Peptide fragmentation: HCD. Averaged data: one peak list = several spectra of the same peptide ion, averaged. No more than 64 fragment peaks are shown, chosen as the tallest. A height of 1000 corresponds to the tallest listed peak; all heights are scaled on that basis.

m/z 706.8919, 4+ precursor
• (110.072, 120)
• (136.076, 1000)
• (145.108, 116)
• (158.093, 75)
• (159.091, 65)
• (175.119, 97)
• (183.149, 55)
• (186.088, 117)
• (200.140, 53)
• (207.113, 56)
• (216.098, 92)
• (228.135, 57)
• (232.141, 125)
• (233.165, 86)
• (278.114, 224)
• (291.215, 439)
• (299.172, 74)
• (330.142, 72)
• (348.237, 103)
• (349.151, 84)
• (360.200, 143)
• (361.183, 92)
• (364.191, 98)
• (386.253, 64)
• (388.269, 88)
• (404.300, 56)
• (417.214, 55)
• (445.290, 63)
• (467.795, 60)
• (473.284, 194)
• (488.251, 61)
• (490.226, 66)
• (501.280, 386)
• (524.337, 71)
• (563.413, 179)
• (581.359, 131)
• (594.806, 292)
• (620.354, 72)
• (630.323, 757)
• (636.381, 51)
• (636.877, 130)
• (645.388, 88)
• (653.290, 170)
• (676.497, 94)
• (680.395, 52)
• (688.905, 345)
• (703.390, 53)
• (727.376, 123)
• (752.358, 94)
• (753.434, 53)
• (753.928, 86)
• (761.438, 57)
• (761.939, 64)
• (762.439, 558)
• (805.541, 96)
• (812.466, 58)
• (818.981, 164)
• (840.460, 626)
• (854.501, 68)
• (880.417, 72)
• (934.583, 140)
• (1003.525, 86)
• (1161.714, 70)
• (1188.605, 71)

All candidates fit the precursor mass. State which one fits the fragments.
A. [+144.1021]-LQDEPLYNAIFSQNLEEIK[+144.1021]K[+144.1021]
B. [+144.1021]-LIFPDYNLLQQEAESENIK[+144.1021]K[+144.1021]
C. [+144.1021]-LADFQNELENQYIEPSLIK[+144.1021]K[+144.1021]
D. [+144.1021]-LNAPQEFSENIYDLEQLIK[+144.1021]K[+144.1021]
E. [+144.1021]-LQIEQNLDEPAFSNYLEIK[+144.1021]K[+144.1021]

[+144.1021]-LQDEPLYNAIFSQNLEEIK[+144.1021]K[+144.1021], option A.

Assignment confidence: high, 99%
Peak assignments: [(291.215, "y1 +K[+144.1021]"), (563.413, "y2 +K[+144.1021]"), (676.497, "y3 +I"), (805.541, "y4 +E"), (934.583, "y5 +E"), (467.795, "y5 2+"), (524.337, "y6 2+ +L"), (1161.714, "y7 +N"), (581.359, "y7 2+"), (645.388, "y8 2+ +Q"), (688.905, "y9 2+ +S"), (762.439, "y10 2+ +F"), (818.981, "y11 2+ +I"), (854.501, "y12 2+ +A"), (386.253, "b2 +[+144.1021]-LQ"), (501.280, "b3 +D"), (630.323, "b4 +E"), (727.376, "b5 +P"), (840.460, "b6 +L"), (1003.525, "b7 +Y"), (1188.605, "b9 +NA"), (636.381, "y8-H2O 2+"), (636.877, "y8-NH3 2+"), (680.395, "y9-NH3 2+"), (753.434, "y10-H2O 2+"), (753.928, "y10-NH3 2+"), (473.284, "a3"), (812.466, "a6"), (158.093, "internal NA-CO"), (186.088, "internal NA"), (200.140, "internal NL-CO"), (216.098, "internal SQ"), (228.135, "internal NL"), (278.114, "internal YN"), (299.172, "internal NAI"), (330.142, "internal SQN"), (349.151, "internal YNA"), (488.251, "internal PLYN"), (136.076, "Y immonium"), (145.108, "whole tag")]